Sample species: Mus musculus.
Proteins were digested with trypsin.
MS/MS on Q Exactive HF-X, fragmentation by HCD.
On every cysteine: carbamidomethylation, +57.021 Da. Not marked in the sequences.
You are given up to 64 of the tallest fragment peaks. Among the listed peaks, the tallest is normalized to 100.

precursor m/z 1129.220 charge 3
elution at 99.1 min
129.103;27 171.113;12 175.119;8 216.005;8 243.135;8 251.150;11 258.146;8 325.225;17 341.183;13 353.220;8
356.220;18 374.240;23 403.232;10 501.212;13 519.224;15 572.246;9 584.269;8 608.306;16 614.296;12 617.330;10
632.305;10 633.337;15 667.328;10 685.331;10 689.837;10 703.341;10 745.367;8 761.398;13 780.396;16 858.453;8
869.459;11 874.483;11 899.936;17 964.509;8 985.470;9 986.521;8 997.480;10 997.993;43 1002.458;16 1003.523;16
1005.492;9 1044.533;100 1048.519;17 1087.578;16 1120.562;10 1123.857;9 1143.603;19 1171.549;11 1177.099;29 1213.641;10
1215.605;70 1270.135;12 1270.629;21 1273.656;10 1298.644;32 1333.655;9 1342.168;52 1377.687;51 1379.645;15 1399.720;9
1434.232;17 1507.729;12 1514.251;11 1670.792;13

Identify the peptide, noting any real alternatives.
1. LGSTCLASGWGSITPVKYEYPDELQCVNLK (confidence 0.99)

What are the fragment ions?
  129.103 y1-H2O
  171.113 b2
  243.135 int EL
  258.146 b3
  325.225 int PVK
  341.183 b4-H2O
  374.240 y3
  501.212 b5-H2O
  519.224 b5
  584.269 int KYEY
  608.306 y10++
  614.296 b6-H2O
  617.330 int PVKYE
  632.305 b6
  633.337 y5
  685.331 b7-H2O
  689.837 y11++
  703.341 b7
  745.367 y12-H2O++
  761.398 y6
  780.396 int PVKYEY
  858.453 b17++
  874.483 y7
  899.936 y14++
  997.993 y16++
  1003.523 y8
  1048.519 y17++
  1177.099 y20++
  1215.605 y10
  1270.135 y21++
  1270.629 y21++ isotope
  1298.644 y22++
  1333.655 y23-NH3++
  1342.168 y23++
  1377.687 y24++
  1434.232 y25++
  1507.729 y12
  1514.251 y26++
  1670.792 y13

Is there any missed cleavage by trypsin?
Yes, 1; the enzyme did not cut after K17.

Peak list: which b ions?
b2, b3, b5, b6, b7 and b17.